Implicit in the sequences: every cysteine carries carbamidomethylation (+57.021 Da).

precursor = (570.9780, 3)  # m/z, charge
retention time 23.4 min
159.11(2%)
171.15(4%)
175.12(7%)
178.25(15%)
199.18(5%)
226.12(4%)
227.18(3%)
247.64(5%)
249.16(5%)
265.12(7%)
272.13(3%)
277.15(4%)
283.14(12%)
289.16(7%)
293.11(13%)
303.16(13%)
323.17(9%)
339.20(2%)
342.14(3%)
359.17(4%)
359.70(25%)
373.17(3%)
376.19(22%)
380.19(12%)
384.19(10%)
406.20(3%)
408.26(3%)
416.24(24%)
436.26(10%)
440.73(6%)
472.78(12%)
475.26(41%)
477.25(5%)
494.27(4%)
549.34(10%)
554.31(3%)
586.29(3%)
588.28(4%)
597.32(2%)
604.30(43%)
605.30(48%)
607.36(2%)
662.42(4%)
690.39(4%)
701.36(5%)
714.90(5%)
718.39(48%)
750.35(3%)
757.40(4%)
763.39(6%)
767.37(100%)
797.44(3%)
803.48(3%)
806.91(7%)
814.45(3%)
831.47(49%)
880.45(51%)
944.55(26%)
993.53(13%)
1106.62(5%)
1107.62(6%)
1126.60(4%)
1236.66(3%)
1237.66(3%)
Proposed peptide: PGQPPQLLIYEVSNR - very strong
Modified residues: none
Calculated monoisotopic mass: 1709.9101 Da
Explained intensity: 81%
Backbone bonds with an ion: 12 of 14
Protein: Immunoglobulin kappa variable 2D-29 (IGKV2D-29, A0A075B6S2)
Protein positions: 65-79
Measured neutral mass: 1709.912 Da
Residues the ladder does not order: P1-Q3
Peaks accounted for:
159.11(2%) ?
171.15(4%) ?
175.12(7%) y1
178.25(15%) ?
199.18(5%) LL-CO internal
226.12(4%) QP internal
227.18(3%) LL internal
247.64(5%) ?
249.16(5%) IY-CO internal
265.12(7%) YE-CO internal
272.13(3%) y2-NH3
277.15(4%) IY internal
283.14(12%) b3
289.16(7%) y2
293.11(13%) YE internal
303.16(13%) ?
323.17(9%) QPP internal
339.20(2%) PQL internal
342.14(3%) ?
359.17(4%) y3-NH3
359.70(25%) ?
373.17(3%) ?
376.19(22%) y3
380.19(12%) b4
384.19(10%) y6++
406.20(3%) IYE internal
408.26(3%) ?
416.24(24%) ?
436.26(10%) PPQL internal
440.73(6%) y7++
472.78(12%) ?
475.26(41%) y4
477.25(5%) b5
494.27(4%) ?
549.34(10%) PPQLL internal
554.31(3%) ?
586.29(3%) y5-H2O
588.28(4%) b6-NH3
597.32(2%) ?
604.30(43%) y5
605.30(48%) b6
607.36(2%) ?
662.42(4%) PPQLLI internal
690.39(4%) a7
701.36(5%) b7-NH3
714.90(5%) y12++
718.39(48%) b7
750.35(3%) y6-NH3
757.40(4%) ?
763.39(6%) ?
767.37(100%) y6
797.44(3%) ?
803.48(3%) a8
806.91(7%) ?
814.45(3%) b8-NH3
831.47(49%) b8
880.45(51%) y7
944.55(26%) b9
993.53(13%) y8
1106.62(5%) y9
1107.62(6%) b10
1126.60(4%) ?
1236.66(3%) b11
1237.66(3%) b11 M+1

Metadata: The sample was obtained from Homo sapiens. Enzyme used for proteolysis: trypsin. Fragmentation: HCD; instrument: Orbitrap Fusion Lumos.